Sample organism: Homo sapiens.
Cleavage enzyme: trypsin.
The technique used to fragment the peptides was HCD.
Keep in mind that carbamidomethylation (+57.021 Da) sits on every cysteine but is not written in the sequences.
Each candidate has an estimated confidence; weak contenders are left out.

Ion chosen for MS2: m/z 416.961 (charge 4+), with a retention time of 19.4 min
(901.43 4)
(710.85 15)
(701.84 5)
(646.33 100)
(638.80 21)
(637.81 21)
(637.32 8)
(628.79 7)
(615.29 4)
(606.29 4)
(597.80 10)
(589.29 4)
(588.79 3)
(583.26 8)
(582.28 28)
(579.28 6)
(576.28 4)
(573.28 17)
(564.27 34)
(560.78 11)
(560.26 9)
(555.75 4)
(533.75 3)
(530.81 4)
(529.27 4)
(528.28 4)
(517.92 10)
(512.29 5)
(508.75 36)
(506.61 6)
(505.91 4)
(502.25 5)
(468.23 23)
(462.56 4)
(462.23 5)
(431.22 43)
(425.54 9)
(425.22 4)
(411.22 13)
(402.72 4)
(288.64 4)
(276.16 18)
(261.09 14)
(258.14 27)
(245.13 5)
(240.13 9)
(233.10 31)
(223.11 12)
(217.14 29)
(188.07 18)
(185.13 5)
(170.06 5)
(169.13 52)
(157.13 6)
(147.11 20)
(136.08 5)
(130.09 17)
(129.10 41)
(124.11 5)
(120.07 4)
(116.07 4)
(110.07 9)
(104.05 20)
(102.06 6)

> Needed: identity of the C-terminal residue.
The residue is lysine (K).

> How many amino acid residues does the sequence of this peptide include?
It contains 13 residues.

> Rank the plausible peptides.
LMEPHRPERQDEK
Match confidence: very high
Alternatives: none

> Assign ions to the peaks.
102.06 [immonium E]; 104.05 [immonium M]; 110.07 [immonium H]; 129.10 [y(1)-H2O]; 130.09 [y(1)-NH3]; 147.11 [y(1)]; 217.14 [a(2)]; 233.10 [int(ME-CO)]; 245.13 [b(2)]; 258.14 [y(2)-H2O]; 261.09 [int(ME)]; 276.16 [y(2)]; 431.22 [b(7)^2]; 517.92 [y(12)^3]; 529.27 [y(8)^2]; 588.79 [y(9)-H2O^2]; 589.29 [y(9)-NH3^2]; 597.80 [y(9)^2]; 637.32 [y(10)-H2O^2]; 637.81 [y(10)-NH3^2]; 646.33 [y(10)^2]; 701.84 [y(11)-H2O^2]; 710.85 [y(11)^2]; 901.43 [y(7)]

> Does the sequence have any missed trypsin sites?
Number missed: 1, directly after R9.

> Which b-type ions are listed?
b2 and b7.

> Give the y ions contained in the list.
y1, y2, y7, y8, y9, y10, y11 and y12.